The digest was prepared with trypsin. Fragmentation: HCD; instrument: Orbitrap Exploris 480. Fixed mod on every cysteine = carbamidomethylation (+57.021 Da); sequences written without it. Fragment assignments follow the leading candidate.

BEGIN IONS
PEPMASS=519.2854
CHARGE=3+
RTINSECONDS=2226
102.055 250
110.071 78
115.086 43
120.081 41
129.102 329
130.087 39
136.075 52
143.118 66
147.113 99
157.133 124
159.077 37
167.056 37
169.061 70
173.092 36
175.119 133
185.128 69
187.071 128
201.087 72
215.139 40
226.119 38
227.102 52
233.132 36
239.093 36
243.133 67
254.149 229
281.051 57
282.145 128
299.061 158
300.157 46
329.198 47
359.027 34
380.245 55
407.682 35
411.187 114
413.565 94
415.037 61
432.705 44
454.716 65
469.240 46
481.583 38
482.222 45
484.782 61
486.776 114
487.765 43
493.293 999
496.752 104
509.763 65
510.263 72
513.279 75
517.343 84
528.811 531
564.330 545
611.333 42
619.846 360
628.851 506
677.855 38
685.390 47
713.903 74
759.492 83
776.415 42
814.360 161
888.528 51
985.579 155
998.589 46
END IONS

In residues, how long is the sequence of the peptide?
The peptide is 14 residues long.

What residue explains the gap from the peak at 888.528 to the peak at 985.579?
A difference of 97.051 is observed; it matches proline (P), residue mass 97.053.

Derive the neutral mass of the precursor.
It comes to 1554.834 Da, via (m/z − 1.00728) × 3.

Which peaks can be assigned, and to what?
102.055 a1+, 159.077 a2+, 169.061 b2-H2O+, 173.092 internal EA-CO, 175.119 y1+, 187.071 b2+, 201.087 internal EA, 215.139 internal TL, 227.102 internal PE, 243.133 internal IE, 282.145 b3-H2O+, 300.157 b3+, 380.245 y6++, 411.187 b4-H2O+, 469.240 internal PENK, 482.222 b5-H2O+, 484.782 y8-NH3++, 493.293 y8++, 513.279 prec-H2O+++, 517.343 y4+, 528.811 y9++, 564.330 y10++, 619.846 y11-H2O++, 628.851 y11++, 685.390 y12++, 713.903 y13++, 888.528 y7+, 985.579 y8+

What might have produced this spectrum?
1. EGIEAAPENKTLKR (99%)

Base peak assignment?
The ion y8++ gives the peak at m/z 493.293; it corresponds to the last 8 residues (PENKTLKR), charge 2+.

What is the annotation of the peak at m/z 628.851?
At m/z 628.851 the ion is y11++, which denotes the last 11 residues (EAAPENKTLKR), charge 2+.